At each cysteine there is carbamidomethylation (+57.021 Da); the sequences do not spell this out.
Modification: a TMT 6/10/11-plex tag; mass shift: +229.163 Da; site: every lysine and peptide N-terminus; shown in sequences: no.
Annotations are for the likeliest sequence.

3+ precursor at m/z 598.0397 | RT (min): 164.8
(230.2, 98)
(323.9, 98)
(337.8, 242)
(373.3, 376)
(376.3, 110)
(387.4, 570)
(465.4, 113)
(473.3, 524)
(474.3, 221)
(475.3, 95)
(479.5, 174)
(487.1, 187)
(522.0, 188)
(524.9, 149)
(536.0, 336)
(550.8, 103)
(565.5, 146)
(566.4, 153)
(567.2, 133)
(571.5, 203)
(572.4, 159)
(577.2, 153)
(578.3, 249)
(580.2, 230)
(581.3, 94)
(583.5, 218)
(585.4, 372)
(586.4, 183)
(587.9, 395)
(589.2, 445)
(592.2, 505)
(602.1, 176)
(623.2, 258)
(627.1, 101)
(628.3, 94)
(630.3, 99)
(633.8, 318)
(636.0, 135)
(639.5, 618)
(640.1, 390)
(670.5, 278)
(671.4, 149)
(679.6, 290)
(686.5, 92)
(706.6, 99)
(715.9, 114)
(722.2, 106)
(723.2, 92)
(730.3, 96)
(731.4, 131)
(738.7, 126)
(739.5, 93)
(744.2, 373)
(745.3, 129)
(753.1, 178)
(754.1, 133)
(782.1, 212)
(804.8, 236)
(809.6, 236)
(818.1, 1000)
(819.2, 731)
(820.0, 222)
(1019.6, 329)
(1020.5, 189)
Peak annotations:
| m/z | ion |
|---|---|
| 623.2 | y5 |
| 722.2 | y6 +V |
| 1019.6 | y9 +PSL |
| 738.7 | y11^2+ +KV |
| 337.8 | b2^2+ +SK |
| 387.4 | b3^2+ +V |
| 479.5 | b5^2+ +PS |
| 536.0 | b6^2+ +L |
| 585.4 | b7^2+ +V |
| 636.0 | b8^2+ +T |
| 679.6 | b9^2+ +S |
| 753.1 | b10^2+ +F |
| 809.6 | b11^2+ +I |
| 744.2 | b10-18^2+ |
| 592.2 | prec-18^3+ |
| 1020.5 | y9 13C |
Proposed peptides:
#1 SKVPSLVTSFIR - 99%
Molecular formula: C77[13C]8H144N18[15N]2O21
Mass error: -2.9 ppm
Share of listed intensity explained: 29%
Bond coverage: 10 of 11
Source protein: Glutathione S-transferase omega-1 (Gsto1, Q9Z339)
Species: Rattus norvegicus
Observed mass: 1791.097 Da
Residues whose order the peaks leave open: P4-S5

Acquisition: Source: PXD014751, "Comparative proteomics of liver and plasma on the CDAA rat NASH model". The sample is from Rattus norvegicus. The sample: strain: Han Wistar (RjHan:WI); time: 12 weeks on diet; diet: CDAA and CSAA animals mixed in one TMT plex. Peptides were produced with trypsin as the protease. The spectra come from Orbitrap Fusion Lumos, and fragmentation was by CID. Fragment m/z values are accurate only to about 0.5.